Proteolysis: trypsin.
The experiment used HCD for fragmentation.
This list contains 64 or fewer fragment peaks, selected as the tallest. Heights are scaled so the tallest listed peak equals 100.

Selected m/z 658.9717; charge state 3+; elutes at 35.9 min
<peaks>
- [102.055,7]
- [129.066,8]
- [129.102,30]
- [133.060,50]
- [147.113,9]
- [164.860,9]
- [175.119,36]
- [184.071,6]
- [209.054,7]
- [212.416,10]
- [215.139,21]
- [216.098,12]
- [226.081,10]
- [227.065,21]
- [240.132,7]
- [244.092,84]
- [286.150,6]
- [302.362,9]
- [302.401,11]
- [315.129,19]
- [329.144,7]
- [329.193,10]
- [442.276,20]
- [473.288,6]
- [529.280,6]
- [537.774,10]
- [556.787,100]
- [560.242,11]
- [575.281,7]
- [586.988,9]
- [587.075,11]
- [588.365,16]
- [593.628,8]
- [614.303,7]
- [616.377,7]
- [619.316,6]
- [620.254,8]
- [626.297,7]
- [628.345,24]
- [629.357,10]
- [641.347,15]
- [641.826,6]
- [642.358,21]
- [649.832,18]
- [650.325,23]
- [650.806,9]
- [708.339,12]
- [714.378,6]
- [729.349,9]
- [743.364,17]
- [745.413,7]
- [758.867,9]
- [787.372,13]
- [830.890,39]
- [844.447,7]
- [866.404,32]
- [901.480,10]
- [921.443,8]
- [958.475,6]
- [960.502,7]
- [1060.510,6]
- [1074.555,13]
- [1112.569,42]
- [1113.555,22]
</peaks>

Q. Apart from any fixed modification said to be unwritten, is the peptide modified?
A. Yes, this peptide has deamidation on N14.

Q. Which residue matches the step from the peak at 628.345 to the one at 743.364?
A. Between the peaks lies a gap of 115.019, matching asparagine (N) with deamidation, for which the residue mass is 115.027.

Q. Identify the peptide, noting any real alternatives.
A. DQASGTTSDPGSKN(deam)GEPLGR
Estimated confidence: very high
Other contenders: -

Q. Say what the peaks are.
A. E immonium 102.06, y1 175.12, a2 216.10, b2-H2O 226.08, b2-NH3 227.07, b2 244.09, b3 315.13, y4 442.28, y11++ 556.79, y12++ 614.30, y6 628.35, y6 isotope 629.36, y14++ 708.34, y7 743.36, y15++ 758.87, y16++ 787.37, y17++ 830.89, y18++ 866.40, y19-H2O++ 921.44, y9 958.48, y11 1112.57, y11 isotope 1113.56

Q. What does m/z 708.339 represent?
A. That's y14++ at m/z 708.339, in other words the last 14 residues (TSDPGSKNGEPLGR), charge 2+.